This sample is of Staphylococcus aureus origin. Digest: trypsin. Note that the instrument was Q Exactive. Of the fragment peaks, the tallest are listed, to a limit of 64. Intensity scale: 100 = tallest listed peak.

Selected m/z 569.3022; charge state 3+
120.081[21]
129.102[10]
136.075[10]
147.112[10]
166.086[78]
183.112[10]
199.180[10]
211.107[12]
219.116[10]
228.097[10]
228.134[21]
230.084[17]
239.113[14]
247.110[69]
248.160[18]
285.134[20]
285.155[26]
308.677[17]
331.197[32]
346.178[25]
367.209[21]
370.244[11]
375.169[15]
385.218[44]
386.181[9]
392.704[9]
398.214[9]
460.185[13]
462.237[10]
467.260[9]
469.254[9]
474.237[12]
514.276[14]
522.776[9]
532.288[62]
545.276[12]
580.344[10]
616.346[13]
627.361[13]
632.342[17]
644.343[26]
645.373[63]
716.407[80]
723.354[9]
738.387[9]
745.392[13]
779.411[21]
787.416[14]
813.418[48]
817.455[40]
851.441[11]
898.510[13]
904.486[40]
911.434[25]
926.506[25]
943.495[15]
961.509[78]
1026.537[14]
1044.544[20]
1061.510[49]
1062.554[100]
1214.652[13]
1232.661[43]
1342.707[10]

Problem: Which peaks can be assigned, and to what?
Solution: y1 +K at 147.11 | y2 +T at 248.16 | y3 +H at 385.22 | y4 +F at 532.29 | y5 +L at 645.37 | y6 +A at 716.41 | y7 +T at 817.46 | y8 +S at 904.49 | y9 +G at 961.51 | y10 +T at 1062.55 | y12 +GI at 1232.66 | b2 +VM[+15.9949] at 247.11 | b3 +V at 346.18 | b4 +Q at 474.24 | b6 +GI at 644.34 | b7 +T at 745.39 | y1-H2O at 129.10 | y3-H2O at 367.21 | y4-H2O at 514.28 | y5-H2O at 627.36 | y9-H2O at 943.50 | y10-H2O at 1044.54 | y10-H2O++ at 522.78 | y12-H2O at 1214.65 | y13-H2O at 1342.71 | b2-CH4SO at 183.11 | b5-CH4SO at 467.26 | b6-CH4SO at 580.34 | a2 at 219.12 | a6 at 616.35 | internal-VQ at 228.13 | internal-HT at 239.11 | internal-FH at 285.13 | internal-VQG at 285.16 | internal-M[+15.9949]VQ at 375.17 | internal-FHT at 386.18 | internal-ALFH at 469.25 | imm(F) at 120.08

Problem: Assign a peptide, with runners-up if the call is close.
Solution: {"VM[+15.9949]VQGITGSTALFHTK": "very high"}

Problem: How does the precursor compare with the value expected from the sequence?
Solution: That is an error of -1.2 ppm, since the calculated m/z is 569.3029.